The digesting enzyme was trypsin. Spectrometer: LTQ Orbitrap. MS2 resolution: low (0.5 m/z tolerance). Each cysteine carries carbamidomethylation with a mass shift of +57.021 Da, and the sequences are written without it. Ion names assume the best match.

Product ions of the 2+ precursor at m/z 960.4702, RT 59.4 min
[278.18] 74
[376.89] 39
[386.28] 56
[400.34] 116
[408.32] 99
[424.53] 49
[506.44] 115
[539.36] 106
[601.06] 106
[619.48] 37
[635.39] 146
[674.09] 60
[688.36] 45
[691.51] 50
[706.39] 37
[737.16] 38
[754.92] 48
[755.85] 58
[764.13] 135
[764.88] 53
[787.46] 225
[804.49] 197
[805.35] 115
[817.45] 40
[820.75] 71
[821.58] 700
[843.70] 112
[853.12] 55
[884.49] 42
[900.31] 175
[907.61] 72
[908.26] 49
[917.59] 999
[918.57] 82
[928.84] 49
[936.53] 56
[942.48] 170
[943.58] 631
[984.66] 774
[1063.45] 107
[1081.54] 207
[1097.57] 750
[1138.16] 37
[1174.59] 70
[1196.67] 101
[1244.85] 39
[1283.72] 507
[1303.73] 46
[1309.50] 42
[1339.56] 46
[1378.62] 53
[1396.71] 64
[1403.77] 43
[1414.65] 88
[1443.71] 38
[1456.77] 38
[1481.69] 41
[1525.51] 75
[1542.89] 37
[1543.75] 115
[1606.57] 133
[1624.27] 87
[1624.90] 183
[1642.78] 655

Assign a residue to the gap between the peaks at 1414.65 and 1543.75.
The gap comes to 129.10. The residue that fits is glutamate (E), residue mass 129.04.

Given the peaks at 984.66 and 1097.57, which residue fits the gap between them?
The gap equals 112.91 and corresponds to leucine or isoleucine (L/I), which has a residue mass of 113.08.

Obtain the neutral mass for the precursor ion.
1918.926 Da, from (m/z − 1.00728) × 2.

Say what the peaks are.
278.18 y2 +PR[+6.0201] | 506.44 y4 +EV | 635.39 y5 +E | 821.58 y7 +GE | 984.66 y8 +Y | 1097.57 y9 +L | 1196.67 y10 +V | 1283.72 y11 +S | 936.53 b9 | 1414.65 b13 | 1543.75 b14 +E | 1642.78 b15 +V | 804.49 y7-NH3 | 706.39 b7-H2O | 1081.54 b10-H2O | 1624.90 b15-H2O | 805.35 y7-NH3 isotope

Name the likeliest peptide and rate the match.
1. EGSYSISVLYGEEEVPR[+6.0201], probability 0.99

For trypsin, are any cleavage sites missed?
Count: 0.

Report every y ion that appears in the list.
y2, y4, y5, y7, y8, y9, y10 and y11.

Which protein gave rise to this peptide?
Filamin-A (Flna, Q8BTM8), residues 1516 to 1532.